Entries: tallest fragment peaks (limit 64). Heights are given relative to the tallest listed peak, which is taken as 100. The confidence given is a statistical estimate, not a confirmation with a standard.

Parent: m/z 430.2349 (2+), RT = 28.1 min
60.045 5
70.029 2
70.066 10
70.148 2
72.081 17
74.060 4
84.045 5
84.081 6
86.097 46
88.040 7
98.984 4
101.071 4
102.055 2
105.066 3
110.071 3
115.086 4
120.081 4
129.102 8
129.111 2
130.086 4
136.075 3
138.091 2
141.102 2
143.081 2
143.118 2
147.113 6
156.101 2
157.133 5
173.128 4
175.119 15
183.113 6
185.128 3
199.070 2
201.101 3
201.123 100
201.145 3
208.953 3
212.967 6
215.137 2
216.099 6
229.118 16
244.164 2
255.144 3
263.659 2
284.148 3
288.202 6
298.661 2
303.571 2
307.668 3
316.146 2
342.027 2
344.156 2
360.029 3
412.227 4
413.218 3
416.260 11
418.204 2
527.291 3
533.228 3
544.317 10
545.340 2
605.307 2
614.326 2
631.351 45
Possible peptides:
- DLSQQIR 98%
Modifications: none; Chemical formula: C35H62N12O13; Share of listed intensity explained: 64%; Bond coverage: 5 of 6; Source protein: Nucleoprotein TPR (TPR, A0AAA9T4R9); Protein positions: 571-577; Species: Bos taurus; Observed mass: 858.455 Da
Explained peaks: [(60.045, "Imm-S"), (84.045, "Imm-Q-NH3"), (86.097, "Imm-L/I"), (88.040, "a(1)"), (101.071, "Imm-Q"), (175.119, "y(1)"), (201.123, "a(2)"), (216.099, "int. SQ"), (229.118, "b(2)"), (288.202, "y(2)"), (307.668, "y(5)-NH3^2"), (316.146, "b(3)"), (344.156, "int. SQQ"), (416.260, "y(3)"), (527.291, "y(4)-NH3"), (544.317, "y(4)"), (614.326, "y(5)-NH3"), (631.351, "y(5)")]

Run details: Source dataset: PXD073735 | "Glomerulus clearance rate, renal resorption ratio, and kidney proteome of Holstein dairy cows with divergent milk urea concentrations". Origin (species): Bos taurus. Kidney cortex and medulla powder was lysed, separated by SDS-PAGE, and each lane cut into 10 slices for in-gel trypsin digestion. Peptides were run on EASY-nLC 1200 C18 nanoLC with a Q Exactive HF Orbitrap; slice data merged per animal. Sample conditions: strain: German Holstein; material: kidney cortex and medulla; medium: total mixed ration, 15% crude protein. Cleavage enzyme: trypsin. Measurements were performed with Q Exactive HF as the instrument.